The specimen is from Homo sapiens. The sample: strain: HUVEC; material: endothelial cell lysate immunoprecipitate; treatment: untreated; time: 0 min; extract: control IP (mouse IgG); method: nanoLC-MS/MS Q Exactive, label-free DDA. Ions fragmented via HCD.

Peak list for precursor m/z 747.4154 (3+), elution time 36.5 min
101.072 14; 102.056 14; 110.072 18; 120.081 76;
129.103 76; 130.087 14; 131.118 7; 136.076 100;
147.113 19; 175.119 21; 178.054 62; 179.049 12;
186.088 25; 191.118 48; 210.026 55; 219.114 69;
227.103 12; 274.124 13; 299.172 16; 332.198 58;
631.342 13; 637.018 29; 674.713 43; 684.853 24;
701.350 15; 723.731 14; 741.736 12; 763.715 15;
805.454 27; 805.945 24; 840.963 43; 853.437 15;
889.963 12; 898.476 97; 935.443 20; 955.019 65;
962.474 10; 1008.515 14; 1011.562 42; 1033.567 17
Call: AFLLDALKNNRPSEGPLQTR, 90%
Calculated mass: 2239.2073 Da
Precursor error: +7.6 ppm
Bond coverage: 8 of 19
Protein: Clathrin heavy chain 1 (CLTC, Q00610)
Position in protein: 564-583
Protein's organism: Homo sapiens
Precursor neutral mass: 2239.224 Da
Order not shown by the fragments: L7-K8, N9-T19
Annotated peaks: {"101.072": "imm(Q)", "102.056": "imm(E)", "120.081": "imm(F)", "175.119": "y1", "191.118": "a2", "219.114": "b2", "299.172": "y5-NH3++", "332.198": "b3", "631.342": "b6", "637.018": "y17+++", "674.713": "y18+++", "684.853": "y12++", "723.731": "y19+++", "741.736": "precursor-NH3+++", "840.963": "y15++", "889.963": "y16-NH3++", "898.476": "y16++", "955.019": "y17++", "1011.562": "y18++", "1033.567": "b19++"}